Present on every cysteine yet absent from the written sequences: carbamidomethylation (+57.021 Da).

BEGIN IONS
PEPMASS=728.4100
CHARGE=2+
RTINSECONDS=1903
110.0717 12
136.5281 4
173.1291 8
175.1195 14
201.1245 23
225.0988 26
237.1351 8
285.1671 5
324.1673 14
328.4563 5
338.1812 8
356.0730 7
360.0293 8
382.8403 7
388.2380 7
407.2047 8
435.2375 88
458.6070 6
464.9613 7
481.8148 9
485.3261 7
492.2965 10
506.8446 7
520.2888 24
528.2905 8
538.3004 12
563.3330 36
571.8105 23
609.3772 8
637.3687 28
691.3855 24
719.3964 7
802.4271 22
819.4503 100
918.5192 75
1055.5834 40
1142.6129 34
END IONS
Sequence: LSISHVQQKPYR - very high
Modified residues: none | Chemical formula: C65H106N20O18 | Monoisotopic mass: 1454.7994 Da | Matched intensity: 87% | Backbone bonds with an ion: 10 of 11 | Neutral mass: 1454.805 Da
Annotation: 110.0717 is immonium H | 173.1291 is a2 | 175.1195 is y1 | 201.1245 is b2 | 225.0988 is SH internal | 237.1351 is HV internal | 324.1673 is SHV internal | 338.1812 is y2 | 435.2375 is y3 | 520.2888 is b5-H2O | 528.2905 is y8 2+ | 538.3004 is b5 | 563.3330 is y4 | 571.8105 is y9 2+ | 609.3772 is a6 | 637.3687 is b6 | 691.3855 is y5 | 719.3964 is p-H2O 2+ | 802.4271 is y6-NH3 | 819.4503 is y6 | 918.5192 is y7 | 1055.5834 is y8 | 1142.6129 is y9

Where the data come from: organism=Homo sapiens. Proteolysis was carried out with trypsin. Fragmentation used: HCD.